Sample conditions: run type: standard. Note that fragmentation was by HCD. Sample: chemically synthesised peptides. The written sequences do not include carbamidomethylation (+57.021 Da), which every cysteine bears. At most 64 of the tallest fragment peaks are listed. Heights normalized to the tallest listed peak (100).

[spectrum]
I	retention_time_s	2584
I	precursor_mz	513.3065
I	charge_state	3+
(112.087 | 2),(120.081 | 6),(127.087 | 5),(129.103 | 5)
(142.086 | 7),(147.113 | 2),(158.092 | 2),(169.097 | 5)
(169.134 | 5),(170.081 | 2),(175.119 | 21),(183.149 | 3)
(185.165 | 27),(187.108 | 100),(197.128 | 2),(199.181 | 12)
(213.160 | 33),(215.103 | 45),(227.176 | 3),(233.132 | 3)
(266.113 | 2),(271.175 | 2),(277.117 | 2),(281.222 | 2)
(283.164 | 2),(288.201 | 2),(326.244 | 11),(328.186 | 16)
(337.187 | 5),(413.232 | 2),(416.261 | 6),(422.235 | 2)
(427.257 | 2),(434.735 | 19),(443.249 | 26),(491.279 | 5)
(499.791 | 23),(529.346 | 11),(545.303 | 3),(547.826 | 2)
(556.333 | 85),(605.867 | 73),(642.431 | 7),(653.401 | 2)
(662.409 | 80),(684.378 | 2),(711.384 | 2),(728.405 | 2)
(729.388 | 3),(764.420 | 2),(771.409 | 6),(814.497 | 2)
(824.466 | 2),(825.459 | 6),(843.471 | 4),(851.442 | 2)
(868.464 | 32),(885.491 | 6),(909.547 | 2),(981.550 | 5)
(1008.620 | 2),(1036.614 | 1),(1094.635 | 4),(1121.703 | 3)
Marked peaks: 112.087 = imm R-NH3 | 158.092 = y1-NH3 | 175.119 = y1 | 185.165 = int(VL-CO) | 187.108 = a2 | 199.181 = int(LL-CO) | 213.160 = int(VL) | 215.103 = b2 | 227.176 = int(LL) | 271.175 = y2-NH3 | 288.201 = y2 | 326.244 = int(LVL) | 328.186 = b3 | 416.261 = y3 | 427.257 = b4 | 434.735 = y7-NH3²⁺ | 443.249 = y7²⁺ | 491.279 = y8-NH3²⁺ | 499.791 = y8²⁺ | 545.303 = y4 | 556.333 = y9²⁺ | 605.867 = y10²⁺ | 653.401 = y11-H2O²⁺ | 662.409 = y11²⁺ | 684.378 = y5-NH3 | 771.409 = y6-NH3 | 868.464 = y7-NH3 | 885.491 = y7 | 981.550 = y8-NH3 | 1094.635 = y9-NH3
Candidate peptides:
  DVLVLLPSREQLR (prob. 99%)
Modified residues: none | Molecular formula: C68H120N20O20 | Intensity explained: 85% | Cleavages seen: 9 of 12 | Measured neutral mass: 1536.898 Da | Order not shown by the fragments: D1-V2, P7-R9